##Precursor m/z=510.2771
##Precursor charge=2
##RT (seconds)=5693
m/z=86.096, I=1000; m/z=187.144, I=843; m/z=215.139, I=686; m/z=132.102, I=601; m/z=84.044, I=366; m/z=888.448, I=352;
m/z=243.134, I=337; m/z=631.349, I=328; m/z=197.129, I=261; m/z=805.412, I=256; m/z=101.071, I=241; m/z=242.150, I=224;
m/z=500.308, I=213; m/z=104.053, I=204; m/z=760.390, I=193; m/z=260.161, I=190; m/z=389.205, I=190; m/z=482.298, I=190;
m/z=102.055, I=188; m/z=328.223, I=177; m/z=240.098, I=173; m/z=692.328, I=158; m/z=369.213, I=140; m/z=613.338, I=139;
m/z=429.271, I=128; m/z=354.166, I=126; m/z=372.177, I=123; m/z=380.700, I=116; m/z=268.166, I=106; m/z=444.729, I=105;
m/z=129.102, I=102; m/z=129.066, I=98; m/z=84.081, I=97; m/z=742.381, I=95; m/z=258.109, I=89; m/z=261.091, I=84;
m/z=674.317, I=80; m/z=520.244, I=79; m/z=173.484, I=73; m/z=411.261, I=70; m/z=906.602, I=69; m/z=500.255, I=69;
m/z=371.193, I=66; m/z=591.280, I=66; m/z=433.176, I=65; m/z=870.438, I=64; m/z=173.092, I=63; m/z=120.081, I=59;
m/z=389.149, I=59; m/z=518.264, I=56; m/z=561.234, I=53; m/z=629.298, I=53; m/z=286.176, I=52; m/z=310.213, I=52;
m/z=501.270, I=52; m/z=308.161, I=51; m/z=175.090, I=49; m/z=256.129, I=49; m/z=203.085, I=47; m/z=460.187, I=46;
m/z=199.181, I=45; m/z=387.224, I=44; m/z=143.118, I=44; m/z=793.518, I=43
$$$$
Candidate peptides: {"TLITAMEQL": "99%"}
Molecular formula: C44H78N10O15S | Calculated monoisotopic mass: 1018.5369 Da | Error: +2.7 ppm | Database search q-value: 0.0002 | Protein match: ATP-dependent RNA helicase DHX8 (DHX8, Q14562) | Residues: 953-961 | Measured neutral mass: 1018.540 Da | Order not shown by the fragments: T1-L2
Identified fragments: Imm-L/I (86.10) | a2 (187.14) | b2 (215.14) | y1 (132.10) | Imm-E-H2O (84.04) | b8 (888.45) | y2-NH3 (243.13) | b6 (631.35) | b2-H2O (197.13) | y7 (805.41) | Imm-Q (101.07) | y2-H2O (242.15) | b5 (500.31) | Imm-M (104.05) | b7 (760.39) | y2 (260.16) | y3 (389.21) | b5-H2O (482.30) | Imm-E (102.06) | b3 (328.22) | internal-EQ-H2O (240.10) | y6 (692.33) | b6-H2O (613.34) | b4 (429.27) | y3-NH3 (372.18) | internal-ITA-H2O (268.17) | b7-H2O (742.38) | internal-EQ (258.11) | internal-ME (261.09) | y6-H2O (674.32) | y4 (520.24) | b4-H2O (411.26) | y3-H2O (371.19) | y5 (591.28) | internal-TAME (433.18) | b8-H2O (870.44) | internal-TA (173.09) | internal-MEQ (389.15) | internal-ITA (286.18) | b3-H2O (310.21) | p-H2O++ (501.27) | internal-AM-CO (175.09) | internal-AM (203.09) | internal-AMEQ (460.19)

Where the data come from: In terms of species, the sample is from Homo sapiens. Sample conditions: run type: fraction series; strain: SK-N-MC expressing HLA-A*02:01; material: cells; health: Ewing sarcoma; treatment: interferon gamma; dose: 100 IU/mL; time: 24 h; extract: HLA class I peptides (bb7.2 immunoprecipitation); fraction: 3. The peptides were not produced by a protease digestion step. The instrument was Orbitrap Fusion, and the fragmentation method was HCD.